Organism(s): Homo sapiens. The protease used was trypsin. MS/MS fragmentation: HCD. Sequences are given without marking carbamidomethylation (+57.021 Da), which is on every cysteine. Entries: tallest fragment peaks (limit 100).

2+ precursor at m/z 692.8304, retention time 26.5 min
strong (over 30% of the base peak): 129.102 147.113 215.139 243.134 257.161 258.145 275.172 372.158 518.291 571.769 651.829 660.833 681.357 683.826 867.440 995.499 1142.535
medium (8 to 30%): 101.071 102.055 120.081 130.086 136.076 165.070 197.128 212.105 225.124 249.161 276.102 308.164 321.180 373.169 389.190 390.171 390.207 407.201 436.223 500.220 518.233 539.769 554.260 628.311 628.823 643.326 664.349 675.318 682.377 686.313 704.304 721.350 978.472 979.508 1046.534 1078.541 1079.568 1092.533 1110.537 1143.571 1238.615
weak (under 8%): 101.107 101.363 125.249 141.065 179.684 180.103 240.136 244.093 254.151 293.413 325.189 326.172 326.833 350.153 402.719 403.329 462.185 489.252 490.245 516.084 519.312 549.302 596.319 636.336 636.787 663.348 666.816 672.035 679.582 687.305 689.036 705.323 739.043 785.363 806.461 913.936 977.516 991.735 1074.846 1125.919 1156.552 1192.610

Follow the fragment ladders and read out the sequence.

Precursor m/z 692.8304 at 2+ works out to 1383.646 Da neutral mass.

Series: y; read from: C-terminus; start: water plus a proton (19.018):
y1 147.113: +128.095 = K
y2 275.172: +128.059 = Q
y4 518.291: +243.119 = a mass that would fit D + K, or G + W, or R + S
y5 681.357: +163.066 = Y
y6 867.440: +186.083 = W
y7 995.499: +128.059 = Q
y8 1142.535: +147.036 = M(+15.99)
Difference between MH+ and the last y ion: 242.12 = a mass that would fit E + L/I, or K + N, or N + Q

b series (read from the N-terminus; start 1.007, a proton):
b2 243.134: +242.127 = a mass that would fit E + L/I, or K + N
b3 390.171: +147.037 = M(+15.99)
b4 518.233: +128.062 = Q
b5 704.304: +186.071 = W

So far the sequence reads [gap 242.127]M(ox)QWY[gap 243.119]QK, with masses in place of the unread parts.

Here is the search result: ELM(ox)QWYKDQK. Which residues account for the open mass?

242.127: EL, 242.127 by calculation
243.119: KD, 243.122 by calculation
Whole peptide: calculated 1383.649 Da, measured 1383.646.

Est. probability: 99%
Assignments: Q immonium at 101.071; K immonium at 101.107; a1 at 102.055; y1-18 at 129.102; y1-17 at 130.086; Y immonium at 136.076; y1 at 147.113; a2 at 215.139; b2-18 at 225.124; b2 at 243.134; internal DQ at 244.093; y2-18 at 257.161; y2-17 at 258.145; y2 at 275.172; internal M(ox)Q at 276.102; b3-64 at 326.172; internal WY at 350.153; b3-18 at 372.158; y3-17 at 373.169; b3 at 390.171; internal M(ox)QW at 462.185; y7-18^2 at 489.252; b4-18 at 500.220; b4 at 518.233; y4 at 518.291; y8-64^2 at 539.769; y8^2 at 571.769; y9^2 at 628.311; precursor-64^2 at 660.833; y5-18 at 663.348; y5 at 681.357; precursor-18^2 at 683.826; b5 at 704.304; y6 at 867.440; y7-17 at 978.472; y7 at 995.499; y8 at 1142.535